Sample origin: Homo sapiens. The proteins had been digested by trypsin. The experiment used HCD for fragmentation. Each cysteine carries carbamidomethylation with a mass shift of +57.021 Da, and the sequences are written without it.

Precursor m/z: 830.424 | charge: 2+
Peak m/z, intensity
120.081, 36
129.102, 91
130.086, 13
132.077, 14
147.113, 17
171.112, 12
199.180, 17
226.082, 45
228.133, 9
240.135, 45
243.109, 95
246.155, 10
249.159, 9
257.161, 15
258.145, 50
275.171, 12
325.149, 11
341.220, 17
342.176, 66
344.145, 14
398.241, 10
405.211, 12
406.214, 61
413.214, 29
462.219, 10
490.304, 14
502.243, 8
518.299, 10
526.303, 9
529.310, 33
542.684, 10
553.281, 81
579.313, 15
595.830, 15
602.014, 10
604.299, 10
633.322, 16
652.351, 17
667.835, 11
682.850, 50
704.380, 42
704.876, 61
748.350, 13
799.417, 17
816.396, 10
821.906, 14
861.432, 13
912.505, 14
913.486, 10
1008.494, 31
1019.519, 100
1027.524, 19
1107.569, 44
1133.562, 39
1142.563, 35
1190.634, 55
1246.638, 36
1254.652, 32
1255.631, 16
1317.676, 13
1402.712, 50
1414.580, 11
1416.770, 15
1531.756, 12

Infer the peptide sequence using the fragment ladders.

Precursor (2+) at m/z 830.424: neutral mass 1658.833 Da.

y ions read from the C-terminal end; the starting point is water plus a proton (19.018):
y1 147.113: +128.095 = K
y2 275.171: +128.058 = Q
y3 406.214: +131.043 = M
y4 553.281: +147.067 = F
y5 652.351: +99.070 = V
y6 799.417: +147.066 = F
y7 912.505: +113.088 = L/I
y8 1027.524: +115.019 = D
y9 1142.563: +115.039 = D
y10 1255.631: +113.068 = L/I
y11 1402.712: +147.081 = F
y12 1531.756: +129.044 = E
Interval from the last y ion to the full peptide (MH+): 128.08 = K

We read the b series from the N-terminus, starting from a proton (1.007):
b2 258.145: +257.138 = a gap, perhaps E + K, or R + T
b3 405.211: +147.066 = F
b4 518.299: +113.088 = L/I
b5 633.322: +115.023 = D
b6 748.350: +115.028 = D
b7 861.432: +113.082 = L/I
b8 1008.494: +147.062 = F
b9 1107.569: +99.075 = V
b10 1254.652: +147.083 = F
Whole peptide (MH+, less water) minus the last b ion: 387.18 = a gap of unknown composition

The matched peptide is KEFLDDLFVFMQK, calculated mass 1658.838 Da. Note that the steps do not separate L from I.

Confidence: high
Identified fragments:
y1	147.11
y2	275.17
y3	406.21
y4	553.28
y5	652.35
y6	799.42
y7	912.51
y8	1027.52
y9	1142.56
y10	1255.63
y11	1402.71
y12	1531.76
b2	258.15
b3	405.21
b4	518.30
b5	633.32
b6	748.35
b7	861.43
b8	1008.49
b9	1107.57
b10	1254.65
y1-H2O	129.10
y1-NH3	130.09
y2-H2O	257.16
b2-H2O	240.14
a4	490.30
prec-NH3++	821.91
LDD internal	344.15
imm F	120.08